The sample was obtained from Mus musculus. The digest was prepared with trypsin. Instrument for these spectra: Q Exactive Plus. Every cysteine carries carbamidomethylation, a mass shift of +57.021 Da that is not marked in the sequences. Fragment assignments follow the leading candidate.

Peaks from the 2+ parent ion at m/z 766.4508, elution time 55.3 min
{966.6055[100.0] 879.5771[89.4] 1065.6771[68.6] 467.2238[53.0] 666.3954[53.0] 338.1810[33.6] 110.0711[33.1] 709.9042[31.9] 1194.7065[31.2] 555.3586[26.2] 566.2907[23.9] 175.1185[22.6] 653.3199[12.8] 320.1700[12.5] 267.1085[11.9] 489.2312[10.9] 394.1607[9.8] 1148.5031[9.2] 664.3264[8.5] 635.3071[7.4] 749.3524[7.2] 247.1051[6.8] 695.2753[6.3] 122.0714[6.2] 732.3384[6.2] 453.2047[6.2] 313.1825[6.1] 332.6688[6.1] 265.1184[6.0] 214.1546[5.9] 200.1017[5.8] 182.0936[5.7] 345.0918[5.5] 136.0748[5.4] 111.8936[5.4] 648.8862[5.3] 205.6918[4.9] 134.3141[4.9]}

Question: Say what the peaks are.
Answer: 175.1185 -> y1 | 555.3586 -> y5 | 879.5771 -> y8 | 966.6055 -> y9 | 1065.6771 -> y10 | 1194.7065 -> y11 | 666.3954 -> y12²⁺ | 709.9042 -> y13²⁺ | 338.1810 -> b3 | 467.2238 -> b4 | 566.2907 -> b5 | 653.3199 -> b6 | 320.1700 -> b3-H2O | 635.3071 -> b6-H2O | 267.1085 -> int(HE) | 453.2047 -> int(SHEV) | 110.0711 -> imm H

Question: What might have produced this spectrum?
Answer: ISHEVSPVKPIAVR
Estimated confidence: firm, 99%

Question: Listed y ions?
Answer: y1, y5, y8, y9, y10, y11, y12 and y13.

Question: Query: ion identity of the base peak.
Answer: Ion: y9. m/z: 966.6055. Corresponds to the last 9 residues (SPVKPIAVR), charge 1+.